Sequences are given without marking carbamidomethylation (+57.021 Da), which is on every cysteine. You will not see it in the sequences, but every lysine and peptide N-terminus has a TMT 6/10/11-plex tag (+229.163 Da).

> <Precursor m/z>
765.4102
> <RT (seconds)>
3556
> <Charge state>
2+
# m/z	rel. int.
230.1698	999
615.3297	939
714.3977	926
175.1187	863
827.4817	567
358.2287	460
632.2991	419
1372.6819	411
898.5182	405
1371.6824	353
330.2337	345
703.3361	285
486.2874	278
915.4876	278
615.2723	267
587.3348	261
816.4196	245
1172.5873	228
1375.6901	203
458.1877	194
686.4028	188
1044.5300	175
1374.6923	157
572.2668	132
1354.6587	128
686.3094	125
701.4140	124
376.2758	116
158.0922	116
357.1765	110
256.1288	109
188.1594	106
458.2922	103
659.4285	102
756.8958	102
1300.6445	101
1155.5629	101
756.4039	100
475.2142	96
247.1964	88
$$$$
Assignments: 230.1698 -> tag ion | 615.3297 -> b3 | 714.3977 -> b4 | 175.1187 -> y1 | 827.4817 -> b5 | 358.2287 -> b1 | 632.2991 -> y6 | 898.5182 -> b6 | 330.2337 -> a1 | 703.3361 -> y7 | 486.2874 -> b2 | 915.4876 -> y9 | 615.2723 -> y6-NH3 | 587.3348 -> a3 | 816.4196 -> y8 | 1172.5873 -> y11 | 458.1877 -> int PGTSD | 686.4028 -> a4 | 1044.5300 -> y10 | 686.3094 -> y7-NH3 | 158.0922 -> y1-NH3 | 357.1765 -> int QEV | 256.1288 -> int PGT | 458.2922 -> a2 | 756.8958 -> precursor-NH3 2+ | 1155.5629 -> y11-NH3 | 756.4039 -> precursor-H2O 2+
Candidate sequences:
1. QQEVIAPGTSDR	high
Modified residues: only the fixed ones
Chemical formula: C61[13C]4H109N18[15N]O23
Monoisotopic mass: 1528.8048 Da
Matched intensity: 81%
Cleavages seen: 7 of 11
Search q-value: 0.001
Observed mass: 1528.806 Da
Termini: one end was not made by the enzyme

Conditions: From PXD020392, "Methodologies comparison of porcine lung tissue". Sample from Sus scrofa domesticus. Sample conditions: material: lung tissue; tmt mix: control and hydrogen sulfide inhalation lung samples; fraction: fraction 4. Proteins were subjected to digestion with trypsin. Precursors were fragmented using HCD; instrument: Orbitrap Fusion Lumos.